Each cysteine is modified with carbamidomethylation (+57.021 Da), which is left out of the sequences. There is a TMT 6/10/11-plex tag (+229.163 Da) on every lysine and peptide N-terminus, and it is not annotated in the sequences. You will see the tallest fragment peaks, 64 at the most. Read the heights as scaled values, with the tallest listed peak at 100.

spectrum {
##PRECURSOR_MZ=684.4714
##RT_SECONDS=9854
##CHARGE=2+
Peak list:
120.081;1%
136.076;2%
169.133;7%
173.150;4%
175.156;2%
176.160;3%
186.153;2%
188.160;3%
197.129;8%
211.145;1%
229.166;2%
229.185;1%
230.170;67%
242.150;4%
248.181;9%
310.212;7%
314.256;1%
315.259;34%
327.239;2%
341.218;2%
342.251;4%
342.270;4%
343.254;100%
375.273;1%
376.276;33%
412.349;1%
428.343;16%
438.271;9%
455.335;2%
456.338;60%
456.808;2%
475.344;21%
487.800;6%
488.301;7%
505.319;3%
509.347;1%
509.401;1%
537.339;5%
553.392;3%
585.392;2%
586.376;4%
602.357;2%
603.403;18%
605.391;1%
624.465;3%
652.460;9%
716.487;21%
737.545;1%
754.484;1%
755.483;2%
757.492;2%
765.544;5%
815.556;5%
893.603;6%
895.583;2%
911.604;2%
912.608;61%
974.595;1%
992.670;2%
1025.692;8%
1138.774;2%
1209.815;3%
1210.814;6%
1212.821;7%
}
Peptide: LIPVLQVK, probability 0.99
PTMs: only the fixed ones | Molecular formula: C60[13C]8H120N12[15N]2O14 | Error: -2.6 ppm | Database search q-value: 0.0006 | From protein: KN motif and ankyrin repeat domain-containing protein 2 (KANK2, Q63ZY3)
Peak assignments: 169.13 (int PV-CO), 197.13 (int PV), 211.15 (int IP), 230.17 (tag ion), 242.15 (int LQ), 310.21 (int IPV), 315.26 (a1), 341.22 (int VLQ), 343.25 (b1), 376.28 (y1), 428.34 (a2), 438.27 (int PVLQ), 456.34 (b2), 456.81 (y6(2+)), 475.34 (y2), 537.34 (int PVLQV), 553.39 (b3), 585.39 (y3-H2O), 586.38 (y3-NH3), 603.40 (y3), 624.47 (a4), 652.46 (b4), 716.49 (y4), 737.55 (a5), 765.54 (b5), 815.56 (y5), 893.60 (b6), 895.58 (y6-NH3), 912.61 (y6), 992.67 (b7), 1025.69 (y7)

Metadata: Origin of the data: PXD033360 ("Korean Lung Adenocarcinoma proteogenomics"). Origin (species): Homo sapiens. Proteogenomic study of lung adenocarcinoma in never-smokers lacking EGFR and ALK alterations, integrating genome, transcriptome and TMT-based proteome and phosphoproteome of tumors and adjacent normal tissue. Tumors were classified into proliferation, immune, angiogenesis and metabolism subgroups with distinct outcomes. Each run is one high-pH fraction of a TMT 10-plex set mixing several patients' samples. Conditions of this sample: material: lung tissue; clinical group: never-smoker lung adenocarcinoma without EGFR or ALK alteration; extract: tryptic peptides, high-pH reversed-phase fraction, global proteome; fraction: 11. The enzyme used for digestion was trypsin. Data were collected with HCD fragmentation on Q Exactive.